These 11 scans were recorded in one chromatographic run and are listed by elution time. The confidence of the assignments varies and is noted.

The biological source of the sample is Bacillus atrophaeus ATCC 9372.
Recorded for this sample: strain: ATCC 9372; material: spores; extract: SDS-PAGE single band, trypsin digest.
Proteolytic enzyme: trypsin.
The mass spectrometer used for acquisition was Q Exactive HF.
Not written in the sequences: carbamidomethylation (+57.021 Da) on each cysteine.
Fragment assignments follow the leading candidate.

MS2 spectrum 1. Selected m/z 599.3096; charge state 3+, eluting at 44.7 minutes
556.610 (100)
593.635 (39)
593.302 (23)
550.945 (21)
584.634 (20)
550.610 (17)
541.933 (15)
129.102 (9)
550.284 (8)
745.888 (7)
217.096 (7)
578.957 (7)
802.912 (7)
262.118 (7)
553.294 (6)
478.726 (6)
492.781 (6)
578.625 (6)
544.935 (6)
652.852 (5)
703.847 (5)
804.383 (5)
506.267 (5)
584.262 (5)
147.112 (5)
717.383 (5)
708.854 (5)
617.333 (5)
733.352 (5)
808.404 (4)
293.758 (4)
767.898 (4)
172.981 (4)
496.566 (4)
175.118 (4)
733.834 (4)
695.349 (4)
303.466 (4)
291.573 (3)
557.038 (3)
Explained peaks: nothing assigned
Peptide call: no reliable match

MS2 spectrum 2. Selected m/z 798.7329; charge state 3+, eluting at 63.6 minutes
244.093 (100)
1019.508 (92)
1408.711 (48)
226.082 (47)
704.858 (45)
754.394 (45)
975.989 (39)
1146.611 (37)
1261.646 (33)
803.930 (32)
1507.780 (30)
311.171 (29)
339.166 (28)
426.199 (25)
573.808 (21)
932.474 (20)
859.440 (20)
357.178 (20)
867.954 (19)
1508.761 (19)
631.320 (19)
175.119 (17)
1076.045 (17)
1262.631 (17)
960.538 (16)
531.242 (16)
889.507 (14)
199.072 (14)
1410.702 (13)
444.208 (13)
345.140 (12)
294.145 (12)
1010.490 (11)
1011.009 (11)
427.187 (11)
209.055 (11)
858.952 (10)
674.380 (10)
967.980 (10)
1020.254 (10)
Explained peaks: 175.119: y1, 226.082: b2-H2O, 244.093: b2, 339.166: b3-H2O, 345.140: int. SEQ, 357.178: b3, 426.199: b4-H2O, 427.187: b4-NH3, 444.208: b4, 531.242: b5, 573.808: y10^2, 631.320: y11^2, 674.380: y5, 704.858: y12^2, 754.394: y13^2, 803.930: y14^2, 858.952: y15-H2O^2, 859.440: y15-NH3^2, 867.954: y15^2, 889.507: y7, 932.474: y16^2, 960.538: y8, 975.989: y17^2, 1010.490: y18-H2O^2, 1011.009: y18-NH3^2, 1019.508: y18^2, 1076.045: y19^2, 1146.611: y10, 1261.646: y11, 1408.711: y12, 1507.780: y13
Peptide call: ENISSEQVVFN[Deamidated]GEASKEEIKR - confident

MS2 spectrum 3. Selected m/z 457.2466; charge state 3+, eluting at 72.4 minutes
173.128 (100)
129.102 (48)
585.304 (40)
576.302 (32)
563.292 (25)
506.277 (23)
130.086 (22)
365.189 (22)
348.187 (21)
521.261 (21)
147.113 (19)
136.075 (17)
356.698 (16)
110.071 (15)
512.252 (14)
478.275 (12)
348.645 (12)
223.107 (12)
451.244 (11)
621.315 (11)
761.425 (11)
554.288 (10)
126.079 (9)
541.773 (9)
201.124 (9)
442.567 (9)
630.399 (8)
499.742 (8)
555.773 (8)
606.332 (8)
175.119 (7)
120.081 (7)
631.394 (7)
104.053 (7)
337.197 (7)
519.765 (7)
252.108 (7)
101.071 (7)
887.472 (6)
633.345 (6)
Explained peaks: 129.102: y1-H2O, 130.086: y1-NH3, 147.113: y1, 173.128: a2, 201.124: b2, 348.645: b6^2, 451.244: parent-H2O^3, 512.252: y9-H2O^2, 521.261: y9^2, 555.773: b10^2, 576.302: y10-H2O^2, 585.304: y10^2, 633.345: y11-NH3^2
Peptide call: SIKAEEISTLIK plus a calcium ion in place of two protons (+37.947 Da), site not determined - tentative

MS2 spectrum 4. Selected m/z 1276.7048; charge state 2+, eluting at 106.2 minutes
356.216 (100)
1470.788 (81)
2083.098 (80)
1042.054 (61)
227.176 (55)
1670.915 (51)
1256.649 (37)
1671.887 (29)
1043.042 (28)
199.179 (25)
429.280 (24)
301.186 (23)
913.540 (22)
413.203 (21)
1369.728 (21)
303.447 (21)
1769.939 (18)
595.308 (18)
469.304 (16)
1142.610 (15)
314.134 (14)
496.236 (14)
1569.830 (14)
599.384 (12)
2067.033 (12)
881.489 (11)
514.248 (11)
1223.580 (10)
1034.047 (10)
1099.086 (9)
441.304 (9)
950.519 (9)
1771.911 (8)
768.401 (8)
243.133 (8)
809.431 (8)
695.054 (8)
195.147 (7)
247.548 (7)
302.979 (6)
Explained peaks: 199.179: a2, 227.176: b2, 243.133: int. LE, 301.186: y3, 314.134: int. PSE, 356.216: b3, 413.203: int. PSEV, 429.280: y4, 441.304: a4, 469.304: b4, 514.248: int. PSEVT, 599.384: y6, 881.489: b8, 913.540: y9, 1042.054: y20^2, 1142.610: y11, 1256.649: y12, 1369.728: y13, 1470.788: y14, 1569.830: y15, 1670.915: y16, 2083.098: y20
Peptide call: LLEIPSEVTVTLNNDNTVAVKGPK as its M+1 isotope - confident

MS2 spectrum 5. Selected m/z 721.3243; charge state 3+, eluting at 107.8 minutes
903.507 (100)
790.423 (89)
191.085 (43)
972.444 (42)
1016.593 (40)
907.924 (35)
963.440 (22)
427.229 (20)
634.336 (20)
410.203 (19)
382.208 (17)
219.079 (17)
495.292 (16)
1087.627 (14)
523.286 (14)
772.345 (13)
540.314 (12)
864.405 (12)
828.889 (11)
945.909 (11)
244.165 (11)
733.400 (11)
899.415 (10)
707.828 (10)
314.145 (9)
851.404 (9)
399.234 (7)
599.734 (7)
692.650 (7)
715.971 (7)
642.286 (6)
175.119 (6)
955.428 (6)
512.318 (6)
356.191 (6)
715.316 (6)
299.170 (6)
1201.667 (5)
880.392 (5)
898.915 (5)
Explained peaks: 191.085: a2, 219.079: b2, 244.165: y2, 299.170: int. IGQ, 356.191: int. QNL, 715.316: parent-H2O^3, 772.345: y13^2, 828.889: y14^2, 851.404: y7, 864.405: y15^2, 898.915: y16-H2O^2, 899.415: y16-NH3^2, 907.924: y16^2, 963.440: y17-H2O^2, 972.444: y17^2
Peptide call: SMESAIEIGQNLGYINCPK with a calcium ion in place of two protons (+37.947 Da) (unlocalised) - tentative

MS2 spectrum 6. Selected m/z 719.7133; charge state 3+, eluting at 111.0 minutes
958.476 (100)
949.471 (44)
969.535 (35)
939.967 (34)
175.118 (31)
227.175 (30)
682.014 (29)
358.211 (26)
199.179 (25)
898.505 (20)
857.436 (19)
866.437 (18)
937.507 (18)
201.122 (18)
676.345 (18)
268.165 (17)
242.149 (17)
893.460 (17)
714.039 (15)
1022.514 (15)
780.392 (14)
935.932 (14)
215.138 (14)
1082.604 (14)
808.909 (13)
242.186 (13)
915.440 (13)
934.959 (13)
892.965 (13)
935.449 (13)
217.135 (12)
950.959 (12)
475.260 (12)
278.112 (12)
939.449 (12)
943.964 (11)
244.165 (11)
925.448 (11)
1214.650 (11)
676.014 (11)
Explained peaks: nothing assigned
Peptide call: no confident match

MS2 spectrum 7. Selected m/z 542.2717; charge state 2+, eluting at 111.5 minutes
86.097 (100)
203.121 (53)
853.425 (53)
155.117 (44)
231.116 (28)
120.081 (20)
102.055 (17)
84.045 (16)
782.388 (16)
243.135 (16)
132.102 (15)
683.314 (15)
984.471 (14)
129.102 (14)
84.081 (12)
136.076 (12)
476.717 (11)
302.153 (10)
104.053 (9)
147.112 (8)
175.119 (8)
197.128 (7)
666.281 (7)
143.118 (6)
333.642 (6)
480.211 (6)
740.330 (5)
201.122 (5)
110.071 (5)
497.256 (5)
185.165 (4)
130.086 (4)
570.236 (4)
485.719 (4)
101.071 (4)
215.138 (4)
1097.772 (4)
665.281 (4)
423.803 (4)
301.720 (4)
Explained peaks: 84.045: E-H2O immonium, 86.097: L/I immonium, 102.055: E immonium, 104.053: M immonium, 132.102: y1, 197.128: int. TI-H2O, 203.121: a2, 215.138: int. TI, 231.116: b2, 302.153: b3, 497.256: y4, 683.314: y6, 782.388: y7, 853.425: y8, 984.471: y9
Peptide call: VMAVGETIEL with a sodium ion in place of a proton (+21.982 Da) (unlocalised) - fairly confident

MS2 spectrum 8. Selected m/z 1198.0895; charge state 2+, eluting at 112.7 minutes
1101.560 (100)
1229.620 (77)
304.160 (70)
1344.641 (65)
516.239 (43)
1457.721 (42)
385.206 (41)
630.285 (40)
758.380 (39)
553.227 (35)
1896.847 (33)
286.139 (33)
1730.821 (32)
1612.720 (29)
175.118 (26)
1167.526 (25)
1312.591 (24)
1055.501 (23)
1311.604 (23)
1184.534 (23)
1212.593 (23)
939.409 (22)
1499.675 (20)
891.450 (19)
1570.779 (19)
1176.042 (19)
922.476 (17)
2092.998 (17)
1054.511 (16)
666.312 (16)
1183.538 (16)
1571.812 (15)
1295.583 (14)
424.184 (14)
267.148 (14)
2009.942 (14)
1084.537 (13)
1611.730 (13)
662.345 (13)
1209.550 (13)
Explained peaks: 175.118: y1, 286.139: b3, 385.206: b4, 662.345: y6, 891.450: y9, 1054.511: y10, 1183.538: y11, 1184.534: y11 13C, 1311.604: y12, 1611.730: y14, 1612.720: y14 13C, 1896.847: y17, 2009.942: y18
Peptide call: GDIVIGN[Deamidated]LNWQEYSAASESALR as its M+1 isotope - tentative; or GDIVIGNLN[Deamidated]WQEYSAASESALR as its M+1 isotope - doubtful; or GDIVIGNLNWQ[Deamidated]EYSAASESALR as its M+1 isotope - doubtful

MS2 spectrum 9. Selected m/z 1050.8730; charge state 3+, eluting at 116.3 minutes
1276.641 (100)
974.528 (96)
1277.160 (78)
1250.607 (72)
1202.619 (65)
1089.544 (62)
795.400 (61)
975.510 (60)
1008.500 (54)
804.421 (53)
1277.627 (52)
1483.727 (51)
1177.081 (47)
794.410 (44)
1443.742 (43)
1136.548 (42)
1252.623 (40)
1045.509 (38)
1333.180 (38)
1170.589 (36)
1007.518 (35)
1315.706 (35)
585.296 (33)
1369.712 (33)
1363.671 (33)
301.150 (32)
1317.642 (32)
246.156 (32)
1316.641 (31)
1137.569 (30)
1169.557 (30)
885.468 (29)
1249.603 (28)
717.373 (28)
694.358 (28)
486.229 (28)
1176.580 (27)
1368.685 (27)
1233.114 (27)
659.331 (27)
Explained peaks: 486.229: b5, 804.421: y7, 974.528: y9, 1089.544: y10, 1176.580: y22^2, 1177.081: y22^2 13C, 1202.619: y11, 1233.114: y23^2, 1276.641: y24^2, 1315.706: y12, 1333.180: y25^2, 1368.685: y26^2, 1443.742: y13
Peptide call: GQTQALSICTLGALGDVQILDGLGVEESKR, carrying a sodium ion in place of a proton (+21.982 Da) at an undetermined site - tentative

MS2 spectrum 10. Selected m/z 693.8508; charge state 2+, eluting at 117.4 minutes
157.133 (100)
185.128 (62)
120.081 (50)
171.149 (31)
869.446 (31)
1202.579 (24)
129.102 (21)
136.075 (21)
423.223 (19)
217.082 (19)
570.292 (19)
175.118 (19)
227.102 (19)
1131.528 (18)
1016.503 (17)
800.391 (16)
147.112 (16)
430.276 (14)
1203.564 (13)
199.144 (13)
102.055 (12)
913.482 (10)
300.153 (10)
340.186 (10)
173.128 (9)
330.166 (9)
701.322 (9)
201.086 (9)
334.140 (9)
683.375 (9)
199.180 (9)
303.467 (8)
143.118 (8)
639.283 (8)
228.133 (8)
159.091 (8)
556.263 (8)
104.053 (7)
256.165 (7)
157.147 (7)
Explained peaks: 102.055: E immonium, 120.081: F immonium, 129.102: y1-H2O, 147.112: y1, 157.133: a2, 185.128: b2, 256.165: b3, 300.153: int. LAD, 334.140: int. ADF, 423.223: y3, 570.292: y4, 683.375: y5, 800.391: b8-NH3, 869.446: y7, 1016.503: y8, 1131.528: y9, 1202.579: y10
Peptide call: ALADFGQ[Deamidated]LFFEK - fairly confident

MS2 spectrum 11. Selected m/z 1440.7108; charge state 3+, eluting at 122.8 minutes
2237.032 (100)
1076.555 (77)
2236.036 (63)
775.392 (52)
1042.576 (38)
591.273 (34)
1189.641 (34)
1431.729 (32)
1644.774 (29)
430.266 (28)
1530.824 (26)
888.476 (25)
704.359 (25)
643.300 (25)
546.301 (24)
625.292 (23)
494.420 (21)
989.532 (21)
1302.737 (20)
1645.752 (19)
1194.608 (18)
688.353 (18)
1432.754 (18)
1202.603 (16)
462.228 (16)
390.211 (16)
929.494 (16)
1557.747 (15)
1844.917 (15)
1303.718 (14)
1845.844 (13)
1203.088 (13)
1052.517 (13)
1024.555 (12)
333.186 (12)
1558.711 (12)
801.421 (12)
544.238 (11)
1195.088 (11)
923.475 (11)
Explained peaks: 333.186: y3, 462.228: y4, 591.273: y5, 688.353: b7, 704.359: y6, 775.392: y7, 801.421: b8, 888.476: y8, 929.494: b9, 989.532: y9, 1024.555: b10-H2O, 1042.576: b10, 1076.555: y10, 1189.641: y11, 1203.088: y22^2, 1302.737: y12, 1530.824: y14
Peptide call: TTDVTGIIQLPEGVEMVMPGDN[Deamidated]TEM[Oxidation]IVELISTIAIEEGTR as its M+1 isotope - leaning; or TTDVTGIIQLPEGVEMVMPGDNTEM[Oxidation]IVELISTIAIEEGTR as its M+2 isotope - doubtful
The extra dalton could be deamidation or an isotope peak.